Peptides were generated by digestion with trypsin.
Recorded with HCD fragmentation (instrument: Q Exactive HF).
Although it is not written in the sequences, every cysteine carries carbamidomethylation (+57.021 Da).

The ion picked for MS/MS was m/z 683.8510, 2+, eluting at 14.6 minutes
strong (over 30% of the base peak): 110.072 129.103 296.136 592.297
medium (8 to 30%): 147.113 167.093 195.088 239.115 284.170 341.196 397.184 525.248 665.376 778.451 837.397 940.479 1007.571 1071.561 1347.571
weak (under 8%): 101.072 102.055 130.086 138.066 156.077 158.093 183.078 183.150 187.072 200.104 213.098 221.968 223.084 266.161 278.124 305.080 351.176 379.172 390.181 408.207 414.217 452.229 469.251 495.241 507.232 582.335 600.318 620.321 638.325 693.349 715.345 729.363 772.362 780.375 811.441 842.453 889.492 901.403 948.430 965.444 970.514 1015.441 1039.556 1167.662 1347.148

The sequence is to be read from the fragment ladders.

The neutral mass calculated from the precursor m/z 683.8510 and charge 2+ is 1365.687 Da.

Series: y; read from: C-terminus; start: water plus a proton (19.018):
y1 147.113: +128.095 = K
y2 284.170: +137.057 = H
y3 341.196: +57.026 = G
y4 469.251: +128.055 = Q
y5 582.335: +113.084 = L/I
y6 729.363: +147.028 = M(+15.99)
y7 842.453: +113.090 = L/I
y8 970.514: +128.061 = Q
y9 1071.561: +101.047 = T
From the last y ion to the intact peptide (MH+): 295.13 = an unread stretch

The b ions, taken from the N-terminus, build up from a proton (1.007):
b? 296.136: +295.129 = an unread stretch
b? 397.184: +101.048 = T
b? 525.248: +128.064 = Q
b? 638.325: +113.077 = L/I

Reading, N- to C-terminus: <gap 295.129>TQLM[Oxidation]LQGHK (unresolved stretches are given as masses). Each L may be isoleucine.

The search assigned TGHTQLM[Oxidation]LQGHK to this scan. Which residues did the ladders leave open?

- TGH: calculated 295.128, observed 295.129
Whole peptide: calculated 1365.682 Da, measured 1365.687.

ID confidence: 99%
Fragment matches: 101.072 = Imm-Q, 110.072 = Imm-H, 129.103 = y1-H2O, 130.086 = y1-NH3, 147.113 = y1, 167.093 = GH-CO internal, 195.088 = GH internal, 239.115 = HT internal, 266.161 = y2-H2O, 278.124 = b3-H2O, 284.170 = y2, 296.136 = b3, 341.196 = y3, 379.172 = b4-H2O, 397.184 = b4, 452.229 = y4-NH3, 469.251 = y4, 507.232 = b5-H2O, 525.248 = b5, 582.335 = y5, 620.321 = b6-H2O, 638.325 = b6, 665.376 = y6-CH4SO, 729.363 = y6, 842.453 = y7, 970.514 = y8, 1071.561 = y9